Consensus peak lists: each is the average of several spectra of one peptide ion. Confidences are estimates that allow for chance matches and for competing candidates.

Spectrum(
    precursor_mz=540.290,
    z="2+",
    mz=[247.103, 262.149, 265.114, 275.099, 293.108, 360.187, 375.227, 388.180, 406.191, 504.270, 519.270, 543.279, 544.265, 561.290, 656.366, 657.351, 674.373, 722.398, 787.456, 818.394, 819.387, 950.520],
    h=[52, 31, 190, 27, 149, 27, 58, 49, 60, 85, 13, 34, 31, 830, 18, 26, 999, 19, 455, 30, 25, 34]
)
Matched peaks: 262.149: y2; 265.114: a2; 275.099: b2-H2O; 293.108: b2; 375.227: y3; 388.180: b3-H2O; 406.191: b3; 504.270: y4; 519.270: b4; 543.279: y5-H2O; 544.265: y5-NH3; 561.290: y5; 656.366: y6-H2O; 657.351: y6-NH3; 674.373: y6; 787.456: y7; 950.520: y8
Hits:
1. EYILGELSR, probability 99%
Modifications: none
Calculated monoisotopic mass: 1078.5659 Da
Residues whose order the peaks leave open: S8-R9

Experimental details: Origin (species): Zea mays. Spectra were acquired by CID fragmentation.